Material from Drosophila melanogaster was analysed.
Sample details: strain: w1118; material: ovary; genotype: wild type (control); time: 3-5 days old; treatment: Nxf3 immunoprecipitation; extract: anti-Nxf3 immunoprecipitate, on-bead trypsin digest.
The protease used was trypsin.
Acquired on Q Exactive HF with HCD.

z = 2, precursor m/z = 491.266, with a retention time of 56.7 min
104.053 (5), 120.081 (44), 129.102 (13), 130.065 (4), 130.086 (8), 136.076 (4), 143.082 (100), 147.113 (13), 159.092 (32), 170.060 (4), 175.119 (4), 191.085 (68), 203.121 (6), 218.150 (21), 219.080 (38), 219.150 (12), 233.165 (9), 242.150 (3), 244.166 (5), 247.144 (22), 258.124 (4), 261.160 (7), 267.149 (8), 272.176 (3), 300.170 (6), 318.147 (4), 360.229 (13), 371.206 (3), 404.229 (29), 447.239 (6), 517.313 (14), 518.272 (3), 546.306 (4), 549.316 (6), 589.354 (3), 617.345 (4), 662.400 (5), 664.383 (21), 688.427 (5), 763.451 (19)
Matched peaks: 104.05 [immonium M], 120.08 [immonium F], 129.10 [y1-18], 130.09 [y1-17], 147.11 [y1], 159.09 [immonium W], 191.09 [a2], 218.15 [y2], 219.08 [b2], 219.15 [int VF-28], 233.17 [int FL-28], 247.14 [int VF], 258.12 [int WA], 261.16 [int FL], 272.18 [int LW-28], 300.17 [int LW], 318.15 [b3], 360.23 [int VFL], 371.21 [int LWA], 404.23 [y3], 447.24 [int FLW], 517.31 [y4], 546.31 [int VFLW], 664.38 [y5], 763.45 [y6]
Putative peptide: SMVFLWAK
Estimated confidence: 99%
Could also be: nothing close
Formula: C48H72N10O10S; Monoisotopic mass: 980.5154 Da; Bond coverage: 6 of 7; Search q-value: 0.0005; Taxon: Drosophila melanogaster